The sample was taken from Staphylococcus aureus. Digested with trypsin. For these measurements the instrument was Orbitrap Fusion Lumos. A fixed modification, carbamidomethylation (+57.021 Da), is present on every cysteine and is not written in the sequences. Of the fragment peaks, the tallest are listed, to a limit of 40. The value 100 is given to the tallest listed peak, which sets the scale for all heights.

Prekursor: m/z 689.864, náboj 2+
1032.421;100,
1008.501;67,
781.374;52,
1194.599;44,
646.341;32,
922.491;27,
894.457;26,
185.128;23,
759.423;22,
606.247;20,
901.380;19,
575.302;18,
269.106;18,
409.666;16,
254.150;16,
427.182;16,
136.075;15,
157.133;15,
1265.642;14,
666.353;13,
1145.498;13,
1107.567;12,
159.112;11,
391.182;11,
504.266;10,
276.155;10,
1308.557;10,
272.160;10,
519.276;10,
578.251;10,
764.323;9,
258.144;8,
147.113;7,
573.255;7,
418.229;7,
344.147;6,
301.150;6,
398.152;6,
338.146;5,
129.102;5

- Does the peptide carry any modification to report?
  No, there is none to report.

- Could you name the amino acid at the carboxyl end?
  The residue is lysine (K).

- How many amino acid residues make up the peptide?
  It has 13 residues.

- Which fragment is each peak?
  129.102 -> y1-H2O; 147.113 -> y1; 157.133 -> a2; 185.128 -> b2; 254.150 -> b3-H2O; 258.144 -> internal-ASV; 272.160 -> b3; 301.150 -> internal-SVN; 418.229 -> y4; 519.276 -> y5; 781.374 -> y7; 894.457 -> y8; 1008.501 -> y9; 1107.567 -> y10; 1194.599 -> y11; 1265.642 -> y12

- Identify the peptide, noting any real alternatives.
  1. IASVNIDFTEAAK (prob. 99%)

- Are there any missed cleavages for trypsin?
  No, none.

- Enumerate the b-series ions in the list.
  b2 and b3.

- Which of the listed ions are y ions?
  y1, y4, y5, y7, y8, y9, y10, y11 and y12.